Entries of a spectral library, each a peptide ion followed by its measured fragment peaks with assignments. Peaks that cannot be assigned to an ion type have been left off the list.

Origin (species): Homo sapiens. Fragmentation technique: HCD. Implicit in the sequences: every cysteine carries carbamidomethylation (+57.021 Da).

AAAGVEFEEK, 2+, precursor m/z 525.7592
120.08 3 F immonium
129.07 6 int AG
129.10 27 y1-H2O
130.09 5 y1-NH3
143.08 100 b2
147.11 15 y1
157.10 10 int GV
200.10 10 int AAG
201.12 4 int VE-CO
214.12 13 b3
228.13 12 int AGV
229.12 8 int VE
243.14 5 a4
249.12 9 int EF-CO
258.14 27 y2-H2O
259.09 9 int EE
259.11 8 int EF-H2O
271.14 15 b4
276.15 35 y2
277.12 20 int EF
286.14 16 int GVE
299.17 5 int AAGV
357.18 11 int AGVE
387.19 29 y3-H2O
388.15 10 int EFE-H2O
405.19 24 y3
406.16 17 int EFE
433.21 5 int GVEF
534.25 8 y4-H2O
552.26 61 y4
663.30 23 y5-H2O
681.31 76 y5
780.37 22 y6
819.38 4 y7-H2O
837.39 92 y7
908.43 74 y8
979.47 10 y9
P(correct): 0.99